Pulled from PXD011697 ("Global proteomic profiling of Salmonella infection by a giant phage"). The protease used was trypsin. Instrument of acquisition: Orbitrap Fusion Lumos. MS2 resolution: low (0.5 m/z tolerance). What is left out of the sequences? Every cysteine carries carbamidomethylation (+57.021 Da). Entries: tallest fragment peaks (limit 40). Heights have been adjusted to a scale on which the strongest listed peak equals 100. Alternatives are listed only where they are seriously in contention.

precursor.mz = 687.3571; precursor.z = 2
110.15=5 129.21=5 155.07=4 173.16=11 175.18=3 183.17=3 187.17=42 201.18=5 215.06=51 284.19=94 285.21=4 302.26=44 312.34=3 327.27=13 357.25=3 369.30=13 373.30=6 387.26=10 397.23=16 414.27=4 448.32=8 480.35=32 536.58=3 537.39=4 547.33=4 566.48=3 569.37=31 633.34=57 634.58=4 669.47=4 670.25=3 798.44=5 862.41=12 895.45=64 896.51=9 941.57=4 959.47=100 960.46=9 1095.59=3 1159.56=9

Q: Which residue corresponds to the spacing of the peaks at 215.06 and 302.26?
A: Difference 87.20, in line with serine (S) (residue mass 87.03).

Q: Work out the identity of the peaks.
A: 175.18 (y1); 633.34 (y5); 862.41 (y8); 959.47 (y9); 480.35 (y9^2+); 1159.56 (y11); 215.06 (b2); 302.26 (b3); 569.37 (b6); 941.57 (y9-18); 284.19 (b3-18); 397.23 (b4-18); 187.17 (a2); 387.26 (a4); 960.46 (y9 isotope)

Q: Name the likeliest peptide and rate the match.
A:
  TLSIPGGDPLM(ox)TR (99%)